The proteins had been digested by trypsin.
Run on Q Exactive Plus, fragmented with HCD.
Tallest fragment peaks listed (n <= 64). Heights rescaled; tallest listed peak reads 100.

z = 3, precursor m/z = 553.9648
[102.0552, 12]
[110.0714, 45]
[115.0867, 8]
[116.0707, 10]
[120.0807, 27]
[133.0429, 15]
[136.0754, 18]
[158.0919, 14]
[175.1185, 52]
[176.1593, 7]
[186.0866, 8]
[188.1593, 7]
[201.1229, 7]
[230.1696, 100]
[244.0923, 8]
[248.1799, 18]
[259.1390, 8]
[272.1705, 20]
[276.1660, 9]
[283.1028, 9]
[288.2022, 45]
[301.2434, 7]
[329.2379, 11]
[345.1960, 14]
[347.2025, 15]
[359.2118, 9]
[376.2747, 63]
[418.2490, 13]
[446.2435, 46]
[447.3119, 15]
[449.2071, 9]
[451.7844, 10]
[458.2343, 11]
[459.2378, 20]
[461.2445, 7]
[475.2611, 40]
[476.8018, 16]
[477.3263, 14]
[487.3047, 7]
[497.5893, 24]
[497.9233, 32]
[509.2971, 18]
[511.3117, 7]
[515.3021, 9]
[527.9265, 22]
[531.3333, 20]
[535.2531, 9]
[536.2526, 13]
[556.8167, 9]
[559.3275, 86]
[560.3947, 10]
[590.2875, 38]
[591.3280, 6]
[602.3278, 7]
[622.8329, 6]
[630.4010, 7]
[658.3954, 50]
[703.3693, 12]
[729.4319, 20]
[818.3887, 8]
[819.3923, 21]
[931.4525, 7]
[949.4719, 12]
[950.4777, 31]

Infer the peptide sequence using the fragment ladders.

The precursor ion (m/z 553.9648, charge 3+) has a neutral mass of 1658.873 Da.

y series read C-terminus first; origin at water plus a proton (19.018):
y1 175.1185: +156.1007 = R
y2 276.1660: +101.0475 = T
y3 347.2025: +71.0365 = A
y4 475.2611: +128.0586 = Q
y5 590.2875: +115.0264 = D
y6 703.3693: +113.0818 = L/I
y8 931.4525: +228.0832 = a gap that may be M + P, or N + N (this step gives no order)
Step from the final y ion to the whole peptide (MH+): 728.43 = residues not identified by this step

b ions, from the N-terminus, starting at a proton (1.007):
b1 345.1960: +344.1887 = D with the terminal +229.16
b2 446.2435: +101.0475 = T
b3 559.3275: +113.0840 = L/I
b4 658.3954: +99.0679 = V
b5 729.4319: +71.0365 = A

Combined: (+229.16)-DTLVA(228.0832 Da)LDQATR. These steps give only the mass of each gap. L = Leu or Ile.

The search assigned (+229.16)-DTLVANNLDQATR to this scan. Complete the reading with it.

- NN: calculated 228.086, observed 228.0832
Peptide mass: 1658.879 Da (calculated).

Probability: 0.99
Annotation: y(1)+ (175.1185); y(2)+ (276.1660); y(3)+ (347.2025); y(4)+ (475.2611); y(5)+ (590.2875); y(6)+ (703.3693); y(8)+ (931.4525); b(1)+ (345.1960); b(2)+ (446.2435); b(3)+ (559.3275); b(4)+ (658.3954); b(5)+ (729.4319); y(1)-NH3+ (158.0919); y(2)-NH3+ (259.1390); y(4)-NH3+ (458.2343); a(2)+ (418.2490); a(3)+ (531.3333); a(4)+ (630.4010); cleaved tag (230.1696)